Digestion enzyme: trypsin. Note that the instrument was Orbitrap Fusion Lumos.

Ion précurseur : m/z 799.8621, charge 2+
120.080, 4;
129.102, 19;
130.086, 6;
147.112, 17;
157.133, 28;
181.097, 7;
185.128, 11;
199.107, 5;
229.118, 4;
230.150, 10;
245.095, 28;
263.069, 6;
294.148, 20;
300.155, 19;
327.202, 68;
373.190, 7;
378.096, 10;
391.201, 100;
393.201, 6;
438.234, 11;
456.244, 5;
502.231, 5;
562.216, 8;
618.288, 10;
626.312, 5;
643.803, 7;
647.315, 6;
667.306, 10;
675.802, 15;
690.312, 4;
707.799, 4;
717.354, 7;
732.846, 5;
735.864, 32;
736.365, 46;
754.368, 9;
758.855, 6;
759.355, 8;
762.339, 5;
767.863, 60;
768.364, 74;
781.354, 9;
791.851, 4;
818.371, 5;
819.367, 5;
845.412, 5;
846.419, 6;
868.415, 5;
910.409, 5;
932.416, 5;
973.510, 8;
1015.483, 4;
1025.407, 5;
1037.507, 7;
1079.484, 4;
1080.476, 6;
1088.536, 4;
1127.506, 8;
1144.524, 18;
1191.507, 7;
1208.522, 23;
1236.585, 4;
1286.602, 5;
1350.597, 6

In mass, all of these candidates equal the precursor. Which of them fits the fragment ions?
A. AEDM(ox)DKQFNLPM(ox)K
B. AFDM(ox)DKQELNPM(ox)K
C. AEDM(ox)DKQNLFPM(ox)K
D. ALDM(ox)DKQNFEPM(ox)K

Choice D, ALDM(ox)DKQNFEPM(ox)K. In terms of matched b and y ions, the counts are 4 for A, 4 for B, 4 for C and 15 for D.

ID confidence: 0.99
Peaks accounted for: [(120.08, "F immonium"), (129.10, "y1-H2O"), (130.09, "y1-NH3"), (147.11, "y1"), (157.13, "a2"), (185.13, "b2"), (230.15, "y2-CH4SO"), (294.15, "y2"), (300.16, "b3"), (327.20, "y3-CH4SO"), (373.19, "y3-H2O"), (378.10, "internal-DM(ox)D"), (391.20, "y3"), (456.24, "y4-CH4SO"), (502.23, "y4-H2O"), (562.22, "b5"), (626.31, "b6-CH4SO"), (667.31, "y5"), (675.80, "y11-CH4SO 2+"), (690.31, "b6"), (707.80, "y11 2+"), (717.35, "y6-CH4SO"), (754.37, "b7-CH4SO"), (767.86, "p-CH4SO 2+"), (768.36, "p-CH4SO 2+ isotope"), (781.35, "y6"), (818.37, "b7"), (819.37, "b7 isotope"), (845.41, "y7-CH4SO"), (868.42, "b8-CH4SO"), (932.42, "b8"), (973.51, "y8-CH4SO"), (1015.48, "b9-CH4SO"), (1037.51, "y8"), (1079.48, "b9"), (1088.54, "y9-CH4SO"), (1144.52, "b10-CH4SO"), (1191.51, "b10-NH3"), (1208.52, "b10"), (1350.60, "y11-CH4SO")]